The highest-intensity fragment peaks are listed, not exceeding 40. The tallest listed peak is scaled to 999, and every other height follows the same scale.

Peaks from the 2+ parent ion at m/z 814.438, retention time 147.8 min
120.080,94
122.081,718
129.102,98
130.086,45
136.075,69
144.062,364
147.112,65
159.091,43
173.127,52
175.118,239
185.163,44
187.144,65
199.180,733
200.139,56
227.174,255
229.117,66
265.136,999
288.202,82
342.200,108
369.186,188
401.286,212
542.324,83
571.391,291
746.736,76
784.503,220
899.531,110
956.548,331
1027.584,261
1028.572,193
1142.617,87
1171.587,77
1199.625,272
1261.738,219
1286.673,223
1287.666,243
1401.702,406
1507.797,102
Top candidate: LLDSGDAGDNVGLLLR
Confidence: 0.99
Modified residues: none
Chemical formula: C69H118N20O25
Theoretical neutral mass: 1626.8577 Da
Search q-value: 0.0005
Peak annotations:
175.118  y1
199.180  a2
227.174  b2
229.117  int LD
288.202  y2
342.200  b3
401.286  y3
571.391  y5
784.503  y7
899.531  y8
956.548  y9
1027.584  y10
1142.617  y11
1199.625  y12
1286.673  y13
1287.666  y13 iso1
1401.702  y14

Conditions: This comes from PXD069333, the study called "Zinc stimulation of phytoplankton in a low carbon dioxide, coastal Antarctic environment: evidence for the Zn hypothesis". Biomass on GFF filters; SDS extraction with 95 °C heating, reduction, alkylation, trypsin digestion; 2 µg injected on UltiMate 3000 RSLCnano with online two-dimensional active modulation, Orbitrap Fusion DDA, 240 min; some runs repeated with high AGC target. Experimental condition: organism: marine phytoplankton community (marine metagenome); material: seawater particulate biomass on GFF filter; setting: coastal Antarctic surface ocean, shipboard incubation; treatment: iron + zinc. Protein digestion was performed with trypsin. The peptides were measured on Orbitrap Fusion.